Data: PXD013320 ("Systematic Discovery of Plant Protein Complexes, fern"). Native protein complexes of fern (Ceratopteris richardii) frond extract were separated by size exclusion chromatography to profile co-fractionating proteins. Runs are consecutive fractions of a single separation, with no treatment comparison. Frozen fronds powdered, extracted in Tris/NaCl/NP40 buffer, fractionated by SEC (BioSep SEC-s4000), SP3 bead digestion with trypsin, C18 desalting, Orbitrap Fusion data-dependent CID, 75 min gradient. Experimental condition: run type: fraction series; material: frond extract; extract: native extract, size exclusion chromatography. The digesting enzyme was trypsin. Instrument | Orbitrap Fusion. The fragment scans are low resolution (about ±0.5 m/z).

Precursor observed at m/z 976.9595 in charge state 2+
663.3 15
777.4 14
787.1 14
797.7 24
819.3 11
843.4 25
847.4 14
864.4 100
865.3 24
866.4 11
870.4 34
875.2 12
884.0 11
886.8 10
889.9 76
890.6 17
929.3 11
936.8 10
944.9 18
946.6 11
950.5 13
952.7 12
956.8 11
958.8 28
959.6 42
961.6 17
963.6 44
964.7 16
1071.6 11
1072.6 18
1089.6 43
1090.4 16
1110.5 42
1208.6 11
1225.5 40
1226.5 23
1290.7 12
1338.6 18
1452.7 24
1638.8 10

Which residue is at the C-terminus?
Arginine, R.

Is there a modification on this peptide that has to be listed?
No, there is none to report.

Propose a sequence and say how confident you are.
VSQWNLDFVSNSEQGSR 0.99

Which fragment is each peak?
y6 at 663.3 | y7 at 777.4 | b7 at 843.4 | y8-NH3 at 847.4 | y8 at 864.4 | y8 13C at 865.3 | y15^2 at 884.0 | y9 at 963.6 | y9 13C at 964.7 | b9-H2O at 1071.6 | b9-NH3 at 1072.6 | b9 at 1089.6 | b9 13C at 1090.4 | y10 at 1110.5 | y11-NH3 at 1208.6 | y11 at 1225.5 | y11 13C at 1226.5 | b11 at 1290.7 | y12 at 1338.6 | y13 at 1452.7 | y14 at 1638.8

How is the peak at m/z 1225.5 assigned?
m/z 1225.5 is due to y11, that is, the last 11 residues (DFVSNSEQGSR), charge 1+.

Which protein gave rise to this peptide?
Phospho-2-dehydro-3-deoxyheptonate aldolase (KP509_04G015600, A0A8T2UY97), residues 249 to 265; the same sequence is also encoded elsewhere (other genes: 3).

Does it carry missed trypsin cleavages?
The peptide contains none.